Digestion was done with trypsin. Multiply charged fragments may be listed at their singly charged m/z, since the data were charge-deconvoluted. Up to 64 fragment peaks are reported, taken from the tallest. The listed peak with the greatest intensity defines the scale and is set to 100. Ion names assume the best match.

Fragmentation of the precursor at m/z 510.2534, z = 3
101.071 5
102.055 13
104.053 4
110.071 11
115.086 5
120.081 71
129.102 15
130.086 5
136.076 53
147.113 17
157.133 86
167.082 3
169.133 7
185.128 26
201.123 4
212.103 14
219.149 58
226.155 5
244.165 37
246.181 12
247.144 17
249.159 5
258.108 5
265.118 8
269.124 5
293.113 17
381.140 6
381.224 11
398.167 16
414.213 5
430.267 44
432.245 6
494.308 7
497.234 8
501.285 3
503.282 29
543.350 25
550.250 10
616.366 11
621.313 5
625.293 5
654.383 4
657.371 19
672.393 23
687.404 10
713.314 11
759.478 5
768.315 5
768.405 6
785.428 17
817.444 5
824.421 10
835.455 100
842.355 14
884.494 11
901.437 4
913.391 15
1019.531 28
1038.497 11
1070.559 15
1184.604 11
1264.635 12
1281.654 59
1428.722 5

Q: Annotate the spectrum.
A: 147.11 [y1], 246.18 [y2], 432.25 [y4], 503.28 [y5], 616.37 [y6], 687.40 [y7], 550.25 [b4], 713.31 [b5], 842.36 [b6], 913.39 [b7], 129.10 [y1-H2O], 130.09 [y1-NH3], 102.06 [imm. E], 136.08 [imm. Y]

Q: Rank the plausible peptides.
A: KEEYYEAIAADVK (confident, 99%)

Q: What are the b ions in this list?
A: b4, b5, b6 and b7.

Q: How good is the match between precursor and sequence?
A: Referenced to the computed m/z of 510.2558, the error is -4.8 ppm.